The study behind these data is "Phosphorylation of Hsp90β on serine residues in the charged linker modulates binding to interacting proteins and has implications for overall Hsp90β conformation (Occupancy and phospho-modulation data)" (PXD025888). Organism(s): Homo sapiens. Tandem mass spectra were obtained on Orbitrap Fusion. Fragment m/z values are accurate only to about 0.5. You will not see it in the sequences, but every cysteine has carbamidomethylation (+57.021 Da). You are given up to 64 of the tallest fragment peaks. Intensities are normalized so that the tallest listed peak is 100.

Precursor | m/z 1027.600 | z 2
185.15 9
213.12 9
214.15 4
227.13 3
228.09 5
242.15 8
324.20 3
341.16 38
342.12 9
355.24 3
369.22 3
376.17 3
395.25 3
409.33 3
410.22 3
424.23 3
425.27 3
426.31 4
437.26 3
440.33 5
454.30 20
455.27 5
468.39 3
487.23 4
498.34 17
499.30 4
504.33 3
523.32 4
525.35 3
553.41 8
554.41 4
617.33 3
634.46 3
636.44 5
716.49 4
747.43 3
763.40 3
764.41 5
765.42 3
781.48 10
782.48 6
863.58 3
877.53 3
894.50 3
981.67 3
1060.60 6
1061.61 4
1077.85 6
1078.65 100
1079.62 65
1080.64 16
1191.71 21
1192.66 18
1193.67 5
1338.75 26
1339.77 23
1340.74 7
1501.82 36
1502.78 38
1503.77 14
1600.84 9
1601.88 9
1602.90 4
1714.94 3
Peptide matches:
1. LVQLVYFLPSLPADLLSR(+10) (almost certain)
Modified residues: a heavy SILAC label on R18
Chemical formula: C92[13C]6H158N18[15N]4O25
Monoisotopic mass: 2053.1851 Da
Intensity explained: 78%
Protein's organism: Homo sapiens
Residues whose order the peaks leave open: L1-V2, P12-D14, L15-R18
Peak identities: 1078.65 -> y10 | 1079.62 -> y10 M+1 | 341.16 -> b3 | 1502.78 -> y13 M+1 | 1501.82 -> y13 | 1338.75 -> y12 | 1339.77 -> y12 M+1 | 1191.71 -> y11 | 454.30 -> b4 | 1192.66 -> y11 M+1 | 498.34 -> y4 | 781.48 -> y7 | 213.12 -> b2 | 1601.88 -> y14 M+1 | 185.15 -> y1 or a2 | 1600.84 -> y14 | 553.41 -> b5 | 1060.60 -> y10-18 | 782.48 -> y7 M+1 | 455.27 -> b4 M+1 | 764.41 -> y7-17 | 426.31 -> a4 | 716.49 -> b6 | 499.30 -> y4 M+1 | 554.41 -> b5 M+1 | 877.53 -> y8-17 | 981.67 -> y9 | 324.20 -> b3-17 | 763.40 -> y7-18 | 863.58 -> b7 | 894.50 -> y8 | 525.35 -> a5 | 765.42 -> y7-17 M+1 | 437.26 -> b4-17